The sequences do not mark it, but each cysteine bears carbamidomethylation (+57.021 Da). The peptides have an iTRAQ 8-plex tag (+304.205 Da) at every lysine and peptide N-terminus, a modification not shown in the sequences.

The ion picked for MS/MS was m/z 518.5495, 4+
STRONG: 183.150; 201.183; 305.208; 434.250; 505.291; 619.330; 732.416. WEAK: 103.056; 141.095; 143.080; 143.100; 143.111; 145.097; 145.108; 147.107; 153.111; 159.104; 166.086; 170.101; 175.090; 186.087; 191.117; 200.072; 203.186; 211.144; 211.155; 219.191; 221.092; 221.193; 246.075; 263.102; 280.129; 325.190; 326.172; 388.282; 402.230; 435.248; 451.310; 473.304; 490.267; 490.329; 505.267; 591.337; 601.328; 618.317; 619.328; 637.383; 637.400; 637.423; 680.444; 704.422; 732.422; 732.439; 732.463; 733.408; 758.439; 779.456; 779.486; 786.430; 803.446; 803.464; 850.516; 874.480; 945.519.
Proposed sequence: EANLAAAFGKPINF [0.99]
Chemical formula: C82[13C]14H151N23[15N]2O25 | Theoretical neutral mass: 2070.1723 Da | Cleavages seen: 10 of 13 | Protein: Dihydrolipoyl dehydrogenase, mitochondrial (Dld, O08749) | Position in protein: 496-509 | Observed mass: 2070.169 Da | Residues whose order the peaks leave open: F8-K10, P11-I12
Annotated peaks: 143.080: int. AA, 166.086: y1+, 183.150: int. PI-CO, 186.087: int. AN, 211.144: int. PI, 263.102: y2-NH3+, 280.129: y2+, 434.250: b1+, 490.267: y4+, 490.329: int. GK, 505.291: b2+, 591.337: a3+, 601.328: b3-H2O+, 619.330: b3+, 637.400: int. FGK, 704.422: a4+, 732.422: b4+, 786.430: b5-NH3+, 803.464: b5+, 874.480: b6+, 945.519: b7+

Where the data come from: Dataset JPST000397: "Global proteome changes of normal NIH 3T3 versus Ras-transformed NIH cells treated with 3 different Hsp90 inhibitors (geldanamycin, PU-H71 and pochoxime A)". The origin of the sample is Mus musculus. Sample conditions: material: cultured fibroblast cells; time: 24 h treatment; medium: DMEM with 10% fetal bovine serum; mixed in run: normal NIH-3T3 and Ras-transformed NIH-3T3 cells treated with vehicle (DMSO), geldanamycin, PU-H71 or pochoxime A. The peptides result from digestion with trypsin. Run on TripleTOF 5600.